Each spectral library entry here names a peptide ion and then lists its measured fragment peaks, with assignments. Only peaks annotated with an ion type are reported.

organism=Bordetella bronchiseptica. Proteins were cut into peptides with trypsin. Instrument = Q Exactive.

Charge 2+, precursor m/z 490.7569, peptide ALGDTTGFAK
157.134 / 100 a2; 796.385 / 44 y8; 185.129 / 19 b2;
218.150 / 10 y2; 624.335 / 10 y6; 422.241 / 9 y4;
129.103 / 8 y1-H2O; 120.081 / 8 imm F; 147.113 / 8 y1;
130.087 / 5 y1-NH3; 365.218 / 4 y3; 778.375 / 3 y8-H2O;
739.363 / 3 y7; 171.113 / 3 internal LG; 523.290 / 3 y5;
274.103 / 3 internal GDT; 306.144 / 3 internal TGF; 143.118 / 3 internal LG-CO;
200.139 / 2 y2-H2O; 286.140 / 2 internal LGD; 217.080 / 2 internal DT;
256.093 / 2 internal GDT-H2O
Chance of being right: 99%

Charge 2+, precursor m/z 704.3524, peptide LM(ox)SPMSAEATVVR
1147.582 / 100 y11; 1060.547 / 88 y10; 261.127 / 74 b2;
832.457 / 66 y8; 175.119 / 54 y1; 745.425 / 31 y7;
284.162 / 30 b3-CH4SO; 197.128 / 30 b2-CH4SO; 104.053 / 28 imm M;
963.492 / 26 y9; 348.159 / 26 b3; 545.340 / 23 y5;
674.383 / 22 y6; 102.056 / 18 imm E; 1129.556 / 17 y11-H2O;
330.149 / 14 b3-H2O; 274.188 / 13 y2; 257.161 / 7 y2-NH3;
373.259 / 7 y3; 474.299 / 7 y4
Chance of being right: 99%

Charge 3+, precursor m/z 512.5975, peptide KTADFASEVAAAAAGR
120.081 / 100 imm F; 516.288 / 54 y6; 587.325 / 46 y7;
445.251 / 42 y5; 175.119 / 40 y1; 374.214 / 38 y4;
850.388 / 29 b8; 102.055 / 22 imm E; 158.092 / 20 y1-NH3;
303.176 / 20 y3; 286.150 / 11 y3-NH3; 214.118 / 10 internal AAA;
634.321 / 10 b6; 215.113 / 9 y2-NH3; 112.087 / 7 imm R-NH3;
949.465 / 7 b9; 703.332 / 7 b7-H2O; 232.139 / 7 y2;
686.393 / 6 y8; 285.155 / 6 internal AAAA; 357.189 / 6 y4-NH3;
832.384 / 5 b8-H2O; 416.213 / 5 b4; 563.283 / 5 b5;
721.351 / 5 b7; 242.148 / 4 internal VAA
Chance of being right: 99%

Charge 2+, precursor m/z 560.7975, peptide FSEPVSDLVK
120.081 / 100 imm F; 147.112 / 11 y1; 102.055 / 10 imm E;
757.447 / 7 y7; 129.102 / 7 y1-H2O; 130.086 / 6 y1-NH3;
217.100 / 5 b2-H2O; 399.186 / 5 internal PVSD; 246.181 / 4 y2;
207.112 / 4 a2; 512.271 / 4 internal PVSDL; 235.107 / 3 b2;
359.263 / 3 y3; 346.140 / 2 b3-H2O; 973.523 / 2 y9;
316.151 / 2 internal SDL; 660.390 / 1 y6; 611.335 / 1 internal PVSDLV;
886.491 / 1 y8
Chance of being right: 99%